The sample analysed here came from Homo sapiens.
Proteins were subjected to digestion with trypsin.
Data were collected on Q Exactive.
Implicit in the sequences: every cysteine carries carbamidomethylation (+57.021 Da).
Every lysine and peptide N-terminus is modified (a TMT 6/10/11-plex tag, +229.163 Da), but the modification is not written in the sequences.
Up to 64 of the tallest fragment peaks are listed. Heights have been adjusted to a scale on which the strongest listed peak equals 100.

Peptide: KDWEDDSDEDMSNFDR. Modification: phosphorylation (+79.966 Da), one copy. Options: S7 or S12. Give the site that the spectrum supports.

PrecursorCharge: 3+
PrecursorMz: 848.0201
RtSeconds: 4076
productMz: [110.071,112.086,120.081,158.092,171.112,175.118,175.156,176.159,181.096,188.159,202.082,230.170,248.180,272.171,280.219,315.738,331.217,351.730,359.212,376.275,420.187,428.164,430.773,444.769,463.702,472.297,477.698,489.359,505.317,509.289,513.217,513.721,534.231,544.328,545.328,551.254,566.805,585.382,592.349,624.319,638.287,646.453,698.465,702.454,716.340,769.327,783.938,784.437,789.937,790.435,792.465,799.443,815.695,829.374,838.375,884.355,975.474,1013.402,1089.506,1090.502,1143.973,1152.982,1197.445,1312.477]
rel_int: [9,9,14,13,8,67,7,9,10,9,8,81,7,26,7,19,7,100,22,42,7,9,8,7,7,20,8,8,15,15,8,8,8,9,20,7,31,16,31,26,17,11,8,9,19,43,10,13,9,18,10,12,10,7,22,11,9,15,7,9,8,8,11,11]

It sits on S7: KDWEDDS[Phospho]DEDMSNFDR. S7 accounts for y5 at 638.287, y6 at 769.327 and y8 at 1013.402, which S12 cannot do.

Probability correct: 0.99
Assignments:
112.086: imm. R-NH3
120.081: imm. F
158.092: y1-NH3
175.118: y1
202.082: int SN
230.170: cleaved tag
351.730: b2(2+)
420.187: y3-NH3
444.769: b3(2+)
509.289: b4(2+)
534.231: y4-NH3
551.254: y4
566.805: b5(2+)
624.319: b6(2+)
638.287: y5
702.454: b2
716.340: b8-H3PO4(2+)
769.327: y6
838.375: b10-H3PO4(2+)
884.355: y7
1013.402: y8
1197.445: y10-H3PO4
1312.477: y11-H3PO4